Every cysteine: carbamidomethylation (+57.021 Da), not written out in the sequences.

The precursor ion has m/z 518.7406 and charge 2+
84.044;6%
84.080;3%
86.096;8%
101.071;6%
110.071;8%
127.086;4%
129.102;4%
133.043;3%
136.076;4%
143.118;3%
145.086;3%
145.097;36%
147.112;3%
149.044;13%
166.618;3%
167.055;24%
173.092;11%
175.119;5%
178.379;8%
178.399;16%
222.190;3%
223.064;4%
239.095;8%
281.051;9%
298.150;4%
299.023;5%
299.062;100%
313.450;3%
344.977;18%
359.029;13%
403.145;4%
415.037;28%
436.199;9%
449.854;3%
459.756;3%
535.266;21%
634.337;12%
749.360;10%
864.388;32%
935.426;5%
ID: TADDVVCTR
Conf.: 0.99
Mods: only the fixed ones
Chemical formula: C40H69N13O17S
Explained intensity: 32%
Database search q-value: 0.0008
Protein: Cellular retinoic acid-binding protein 2 (CRABP2, P29373)
Location: 125-133
Measured neutral mass: 1035.467 Da
Annotated peaks:
84.044;6% <none>
84.080;3% <none>
86.096;8% <none>
101.071;6% <none>
110.071;8% <none>
127.086;4% <none>
129.102;4% <none>
133.043;3% <imm C(cam)>
136.076;4% <none>
143.118;3% <none>
145.086;3% <none>
145.097;36% <a2>
147.112;3% <none>
149.044;13% <none>
166.618;3% <none>
167.055;24% <none>
173.092;11% <b2>
175.119;5% <y1>
178.379;8% <none>
178.399;16% <none>
222.190;3% <none>
223.064;4% <none>
239.095;8% <none>
281.051;9% <none>
298.150;4% <none>
299.023;5% <none>
299.062;100% <none>
313.450;3% <none>
344.977;18% <none>
359.029;13% <none>
403.145;4% <b4>
415.037;28% <none>
436.199;9% <y3>
449.854;3% <none>
459.756;3% <none>
535.266;21% <y4>
634.337;12% <y5>
749.360;10% <y6>
864.388;32% <y7>
935.426;5% <y8>

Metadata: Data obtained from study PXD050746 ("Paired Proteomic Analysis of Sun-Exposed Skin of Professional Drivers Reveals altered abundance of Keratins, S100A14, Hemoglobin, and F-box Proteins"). Species: Homo sapiens. Paired proteomic study of facial skin from professional drivers, whose one side of the face receives more sun through the vehicle window than the other. Each participant gave one sample from each side of the face; this dataset is the validation cohort of seven bus drivers, compared to an earlier cohort measured on another instrument. Conditions of this sample: material: facial skin (microdermabrasion sample). Enzyme used for proteolysis: trypsin. Acquisition details: instrument Orbitrap Fusion Lumos, fragmentation HCD.